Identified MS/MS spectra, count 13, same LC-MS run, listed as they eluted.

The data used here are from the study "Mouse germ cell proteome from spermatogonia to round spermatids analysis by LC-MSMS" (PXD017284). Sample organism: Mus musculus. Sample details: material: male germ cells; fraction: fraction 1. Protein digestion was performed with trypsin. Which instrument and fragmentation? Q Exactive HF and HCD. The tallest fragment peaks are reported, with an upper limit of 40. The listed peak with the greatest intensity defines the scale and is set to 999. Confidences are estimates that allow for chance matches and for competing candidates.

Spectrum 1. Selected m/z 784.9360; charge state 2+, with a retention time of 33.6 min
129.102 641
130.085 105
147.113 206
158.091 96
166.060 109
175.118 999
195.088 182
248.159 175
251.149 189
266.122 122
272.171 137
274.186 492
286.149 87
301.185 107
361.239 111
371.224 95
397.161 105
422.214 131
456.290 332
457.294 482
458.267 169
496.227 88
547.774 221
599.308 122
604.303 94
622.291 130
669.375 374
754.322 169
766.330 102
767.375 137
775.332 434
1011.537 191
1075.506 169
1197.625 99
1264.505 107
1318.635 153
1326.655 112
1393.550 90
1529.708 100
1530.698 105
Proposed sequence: KLESVAAEHEILTK via the M+1 peak, probability 99%
Explained peaks:
ion	m/z
y1-H2O	129.102
y1-NH3	130.085
y1	147.113
y2	248.159
y3	361.239
b3	371.224
y4-NH3	457.294
b4	458.267
b10^2	547.774
b11^2	604.303
y9	1011.537
y11	1197.625
y12	1326.655

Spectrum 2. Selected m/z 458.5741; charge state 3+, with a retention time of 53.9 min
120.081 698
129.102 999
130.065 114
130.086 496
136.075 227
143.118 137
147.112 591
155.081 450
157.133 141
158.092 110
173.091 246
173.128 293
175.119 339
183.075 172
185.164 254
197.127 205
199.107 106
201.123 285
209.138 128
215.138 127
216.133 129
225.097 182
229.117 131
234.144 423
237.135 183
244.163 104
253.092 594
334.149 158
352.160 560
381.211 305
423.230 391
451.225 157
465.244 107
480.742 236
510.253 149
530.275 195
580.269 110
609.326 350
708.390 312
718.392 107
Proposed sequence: EALVDHVVEFSK via the M+1 peak, probability 99%
Explained peaks:
ion	m/z
imm F	120.081
y1-H2O	129.102
y1-NH3	130.086
y1	147.112
a2	173.091
b2-H2O	183.075
int(VE-CO)	201.123
int(HV-CO)	209.138
y2-H2O	216.133
int(DH-CO)	225.097
int(VE)	229.117
y2	234.144
int(HV)	237.135
int(DH)	253.092
int(VDH)	352.160
y3	381.211
y7^2	423.230
int(VDHV)	451.225
int(LVDH)	465.244
y8^2	480.742
y4	510.253
y9^2	530.275
y5	609.326
y6	708.390

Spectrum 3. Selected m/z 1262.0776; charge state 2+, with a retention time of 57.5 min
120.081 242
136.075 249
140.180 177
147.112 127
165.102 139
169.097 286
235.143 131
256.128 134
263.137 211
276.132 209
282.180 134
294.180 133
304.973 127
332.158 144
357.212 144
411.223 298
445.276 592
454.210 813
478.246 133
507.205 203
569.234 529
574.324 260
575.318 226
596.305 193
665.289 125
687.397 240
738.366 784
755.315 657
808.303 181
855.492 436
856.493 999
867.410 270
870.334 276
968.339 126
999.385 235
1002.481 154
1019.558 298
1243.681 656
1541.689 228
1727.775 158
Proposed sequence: FQSPAYTSVDTEETVEPYTTEK via the M+1 peak, probability 90%
Explained peaks:
ion	m/z
imm F	120.081
imm Y	136.075
y1	147.112
int(SPA)	256.128
b2	276.132
int(PAY)	332.158
y4	478.246
y6	738.366
y7	867.410
y13	1541.689
y15	1727.775

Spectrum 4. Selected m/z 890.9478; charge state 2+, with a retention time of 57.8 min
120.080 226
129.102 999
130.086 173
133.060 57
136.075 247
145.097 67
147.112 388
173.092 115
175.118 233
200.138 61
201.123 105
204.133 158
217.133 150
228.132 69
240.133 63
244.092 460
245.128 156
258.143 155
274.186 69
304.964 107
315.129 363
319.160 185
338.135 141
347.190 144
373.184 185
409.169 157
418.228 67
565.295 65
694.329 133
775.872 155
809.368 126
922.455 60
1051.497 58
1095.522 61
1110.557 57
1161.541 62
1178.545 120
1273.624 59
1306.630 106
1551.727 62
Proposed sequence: TKPFQQQLDAFEAEK via the M+1 peak, probability 99%
Explained peaks:
ion	m/z
imm F	120.080
y1-H2O	129.102
y1-NH3	130.086
y1	147.112
y2-H2O	258.143
y3	347.190
int(PFQ)	373.184
y6	694.329
y13^2	775.872
y7	809.368
y8	922.455
y10-NH3	1161.541
y11	1306.630

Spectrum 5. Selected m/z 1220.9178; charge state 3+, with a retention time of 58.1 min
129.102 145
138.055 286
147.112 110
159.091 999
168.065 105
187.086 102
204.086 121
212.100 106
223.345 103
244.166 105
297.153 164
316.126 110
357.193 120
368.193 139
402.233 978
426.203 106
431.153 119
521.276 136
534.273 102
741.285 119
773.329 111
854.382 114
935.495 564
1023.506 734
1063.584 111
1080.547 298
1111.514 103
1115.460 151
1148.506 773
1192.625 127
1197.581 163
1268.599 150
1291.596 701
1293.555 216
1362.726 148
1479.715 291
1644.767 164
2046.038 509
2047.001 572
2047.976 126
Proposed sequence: VAWEDGDENVGQTVIPAQEEEGIEKPAEVHPTGK via the M+2 peak, probability 90%
Explained peaks:
ion	m/z
y1-H2O	129.102
y1	147.112
imm W	159.091
int(PAQ)	297.153
int(WE)	316.126
b3	357.193
y4	402.233
int(WED)	431.153
y5-H2O	521.276
y9	935.495
y19^2	1023.506
y10	1063.584
b10	1115.460
y11	1192.625
y13	1362.726

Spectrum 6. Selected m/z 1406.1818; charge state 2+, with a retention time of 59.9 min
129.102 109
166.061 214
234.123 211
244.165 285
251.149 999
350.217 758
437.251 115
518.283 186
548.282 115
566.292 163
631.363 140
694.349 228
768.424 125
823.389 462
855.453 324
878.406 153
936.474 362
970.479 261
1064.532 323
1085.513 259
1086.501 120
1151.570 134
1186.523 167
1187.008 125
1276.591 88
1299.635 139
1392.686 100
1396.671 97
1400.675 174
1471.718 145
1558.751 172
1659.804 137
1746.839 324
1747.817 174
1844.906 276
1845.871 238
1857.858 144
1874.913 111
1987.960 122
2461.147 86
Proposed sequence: IHVSEQELQSTSATTIDDSHLEELK via the M+1 peak, probability 99%
Explained peaks:
ion	m/z
y1-H2O	129.102
b2	251.149
b3	350.217
b4	437.251
y4	518.283
b5-H2O	548.282
b5	566.292
y5	631.363
b6	694.349
y6	768.424
b7	823.389
y7	855.453
b8	936.474
y8	970.479
b9	1064.532
y9	1085.513
b10	1151.570
y11	1299.635
b13-H2O	1392.686
prec-H2O^2	1396.671
y12	1400.675
y13	1471.718
y14	1558.751
y15	1659.804
y16	1746.839
y17-NH3	1857.858
y17	1874.913
y18	1987.960
y22	2461.147

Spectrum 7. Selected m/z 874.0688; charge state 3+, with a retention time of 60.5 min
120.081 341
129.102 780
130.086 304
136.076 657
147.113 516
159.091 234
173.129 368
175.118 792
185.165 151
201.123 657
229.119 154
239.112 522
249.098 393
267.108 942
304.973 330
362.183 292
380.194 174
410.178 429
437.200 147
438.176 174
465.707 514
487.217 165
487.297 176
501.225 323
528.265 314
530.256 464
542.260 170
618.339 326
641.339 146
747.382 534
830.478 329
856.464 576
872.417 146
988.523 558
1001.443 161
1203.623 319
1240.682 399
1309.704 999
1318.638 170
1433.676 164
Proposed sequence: HEISPGHDGAWNDSQLQEMAQLR via the M+1 peak, probability 95%
Explained peaks:
ion	m/z
imm W	159.091
int(IS-CO)	173.129
y1	175.118
int(IS)	201.123
a2	239.112
b2-H2O	249.098
b2	267.108
b3-H2O	362.183
b3	380.194
b8^2	437.200
b9^2	465.707
y4	487.297
b10^2	501.225
y5	618.339
y6	747.382
y8	988.523
b10	1001.443
y10	1203.623
y11	1318.638

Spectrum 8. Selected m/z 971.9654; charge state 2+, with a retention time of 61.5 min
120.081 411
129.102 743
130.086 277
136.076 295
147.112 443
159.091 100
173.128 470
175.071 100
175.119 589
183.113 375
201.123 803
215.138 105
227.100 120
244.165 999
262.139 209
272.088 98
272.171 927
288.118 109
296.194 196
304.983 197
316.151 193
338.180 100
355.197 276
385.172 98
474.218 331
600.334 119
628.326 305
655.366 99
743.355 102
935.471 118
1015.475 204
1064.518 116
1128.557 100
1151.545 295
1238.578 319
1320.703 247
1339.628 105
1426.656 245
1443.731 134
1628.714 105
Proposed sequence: LSLN[Deamidated]SSTSSETSFNLEPK via the M+1 peak, probability 90%
Explained peaks:
ion	m/z
imm F	120.081
y1-H2O	129.102
y1-NH3	130.086
y1	147.112
a2	173.128
int(SS)	175.071
b2-H2O	183.113
b2	201.123
int(EP)	227.100
y2	244.165
b3-H2O	296.194
y3-H2O	355.197
y5	600.334
y8	935.471
y9	1064.518
y10	1151.545
y11	1238.578
y12	1339.628
y13	1426.656
y15	1628.714

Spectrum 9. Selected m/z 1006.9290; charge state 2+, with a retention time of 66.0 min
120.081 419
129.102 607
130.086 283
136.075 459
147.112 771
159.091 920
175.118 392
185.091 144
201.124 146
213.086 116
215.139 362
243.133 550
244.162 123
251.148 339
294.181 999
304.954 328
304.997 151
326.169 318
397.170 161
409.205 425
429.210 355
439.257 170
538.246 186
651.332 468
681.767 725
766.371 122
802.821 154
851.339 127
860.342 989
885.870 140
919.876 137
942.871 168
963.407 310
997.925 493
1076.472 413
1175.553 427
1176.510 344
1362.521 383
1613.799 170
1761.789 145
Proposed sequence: IEWLESHQDADIEDFK with a potassium ion in place of a proton (+37.956 Da); the site is not settled, probability 90%
Explained peaks:
ion	m/z
imm F	120.081
y1-H2O	129.102
y1-NH3	130.086
y1	147.112
imm W	159.091
a2	215.139
b2	243.133
y2	294.181
y3	409.205
b3	429.210
y4	538.246
y5	651.332
b11^2	681.767
y6	766.371
b13^2	802.821
b14-H2O^2	851.339
b14^2	860.342
y14^2	885.870
prec-H2O^2	997.925
b11	1362.521

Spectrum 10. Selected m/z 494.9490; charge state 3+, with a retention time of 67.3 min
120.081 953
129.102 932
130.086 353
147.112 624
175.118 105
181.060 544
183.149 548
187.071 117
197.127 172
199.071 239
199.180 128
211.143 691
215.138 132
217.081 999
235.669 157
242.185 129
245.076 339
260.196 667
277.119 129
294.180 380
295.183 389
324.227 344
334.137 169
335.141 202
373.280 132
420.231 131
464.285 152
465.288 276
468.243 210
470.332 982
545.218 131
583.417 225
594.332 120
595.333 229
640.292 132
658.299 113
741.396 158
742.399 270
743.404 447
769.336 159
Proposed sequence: ELKDN[Deamidated]GELLPILK, probability 95%
Explained peaks:
ion	m/z
y1-H2O	129.102
y1-NH3	130.086
y1	147.112
a2	215.138
y4^2	235.669
y2-H2O	242.185
y2	260.196
int(LLP)	324.227
y3	373.280
b4-H2O	468.243
y4	470.332
y5	583.417
b6-H2O	640.292
b6	658.299
b7-H2O	769.336

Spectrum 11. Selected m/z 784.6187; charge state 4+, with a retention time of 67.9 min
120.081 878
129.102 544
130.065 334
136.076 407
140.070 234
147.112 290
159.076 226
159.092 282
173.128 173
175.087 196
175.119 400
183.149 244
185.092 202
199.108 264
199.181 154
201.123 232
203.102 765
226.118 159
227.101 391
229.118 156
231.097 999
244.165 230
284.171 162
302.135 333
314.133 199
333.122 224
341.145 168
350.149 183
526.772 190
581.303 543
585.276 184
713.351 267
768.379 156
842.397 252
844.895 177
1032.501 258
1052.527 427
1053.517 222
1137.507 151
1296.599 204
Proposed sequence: TEASPESMLSPSHGSNLIEDPLEAETQHK via the M+1 peak, probability 90%
Explained peaks:
ion	m/z
y1-H2O	129.102
y1	147.112
a2	203.102
b2	231.097
y2	284.171
b3	302.135
int(SPE)	314.133
y9^2	526.772
y6	713.351
y7	842.397
y9	1052.527
y11	1296.599

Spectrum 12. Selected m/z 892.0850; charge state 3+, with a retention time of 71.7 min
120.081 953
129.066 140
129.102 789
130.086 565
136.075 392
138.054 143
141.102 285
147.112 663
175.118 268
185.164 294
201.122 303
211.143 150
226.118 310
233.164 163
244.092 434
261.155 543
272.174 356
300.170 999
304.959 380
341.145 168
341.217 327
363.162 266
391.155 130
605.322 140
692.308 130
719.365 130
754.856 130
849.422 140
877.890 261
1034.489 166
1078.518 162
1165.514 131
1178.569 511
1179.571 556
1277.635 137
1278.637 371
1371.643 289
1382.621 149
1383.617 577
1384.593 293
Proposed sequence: VLEDIREEMQQHMDVTEDLTNK via the M+1 peak, probability 90%
Explained peaks:
ion	m/z
y1-H2O	129.102
y1-NH3	130.086
y1	147.112
a2	185.164
y2	261.155
y6	719.365
b12^2	754.856
b14^2	877.890
y9	1034.489
y10	1165.514
b11	1371.643

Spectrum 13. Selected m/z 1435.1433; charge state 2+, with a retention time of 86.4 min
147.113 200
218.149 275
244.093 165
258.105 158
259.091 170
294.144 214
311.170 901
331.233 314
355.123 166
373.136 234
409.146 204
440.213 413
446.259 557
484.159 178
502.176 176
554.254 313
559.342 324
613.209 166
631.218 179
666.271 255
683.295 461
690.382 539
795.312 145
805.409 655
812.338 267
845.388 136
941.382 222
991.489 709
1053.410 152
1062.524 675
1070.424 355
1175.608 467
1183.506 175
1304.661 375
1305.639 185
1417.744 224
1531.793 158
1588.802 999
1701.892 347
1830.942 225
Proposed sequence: S[Phospho]LQENEEEEIGNLELAWDMLDLAK, probability 95%
Explained peaks:
ion	m/z
y1	147.113
y2	218.149
int(EN)	244.093
int(QE)	258.105
int(EE)	259.091
b3-H3PO4	311.170
y3	331.233
int(ENE-H2O)	355.123
int(ENE)	373.136
b3	409.146
b4-H3PO4	440.213
y4	446.259
int(ENEE)	502.176
b5-H3PO4	554.254
y5	559.342
b6-H3PO4	683.295
y6	690.382
y7	805.409
b7-H3PO4	812.338
b8-H3PO4	941.382
y8	991.489
y9	1062.524
b9-H3PO4	1070.424
y10	1175.608
b10-H3PO4	1183.506
y11	1304.661
y12	1417.744
y13	1531.793
y14	1588.802
y15	1701.892
y16	1830.942